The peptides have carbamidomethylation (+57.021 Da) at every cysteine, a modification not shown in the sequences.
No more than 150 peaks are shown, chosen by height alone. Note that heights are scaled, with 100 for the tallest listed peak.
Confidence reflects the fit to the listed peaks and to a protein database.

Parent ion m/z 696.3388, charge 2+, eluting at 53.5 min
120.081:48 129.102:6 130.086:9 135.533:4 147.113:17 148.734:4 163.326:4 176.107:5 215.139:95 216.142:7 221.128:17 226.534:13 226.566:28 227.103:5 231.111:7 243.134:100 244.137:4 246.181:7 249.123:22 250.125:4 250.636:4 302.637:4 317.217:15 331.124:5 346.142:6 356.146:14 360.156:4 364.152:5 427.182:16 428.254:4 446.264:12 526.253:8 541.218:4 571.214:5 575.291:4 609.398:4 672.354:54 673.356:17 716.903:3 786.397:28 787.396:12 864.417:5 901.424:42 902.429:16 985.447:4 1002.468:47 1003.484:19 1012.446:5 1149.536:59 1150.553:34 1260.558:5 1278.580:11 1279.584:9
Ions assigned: y1+ (147.113); y2+ (246.181); y3+ (317.217); y4+ (446.264); y6+ (672.354); y7+ (786.397); y8+ (901.424); y9+ (1002.468); y10+ (1149.536); y11+ (1278.580); b2+ (243.134); y1-H2O+ (129.102); y1-NH3+ (130.086); y4-H2O+ (428.254); y9-NH3+ (985.447); y11-H2O+ (1260.558); a2+ (215.139); internal FT-CO (221.128); internal PE (227.103); internal FT-H2O (231.111); internal FT (249.123); internal TDN (331.124); internal FTD-H2O (346.142); internal PEE (356.146); internal FTD (364.152); internal PEEA (427.182); internal PEEAV (526.253); imm. F (120.081); a2+ isotope (216.142); b2+ isotope (244.137); internal FT isotope (250.125); y6+ isotope (673.356); y7+ isotope (787.396); y8+ isotope (902.429); y11+ isotope (1279.584)
Possible identities:
- IEFTDNPEEAVK - firm
Modified residues: none
Monoisotopic mass: 1390.6616 Da
Mass error: +1.0 ppm
Explained intensity: 83%
Cleavages seen: 10 of 11
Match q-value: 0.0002
Organism: Fervidobacterium gondwanense
Order taken from the database: P7-E8

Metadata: Sample source (organism): Fervidobacterium gondwanense DSM 13020. The sample: strain: DSM 13020; genome: CP126501. The sample was digested using trypsin. The measurements were made on Orbitrap Exploris 480.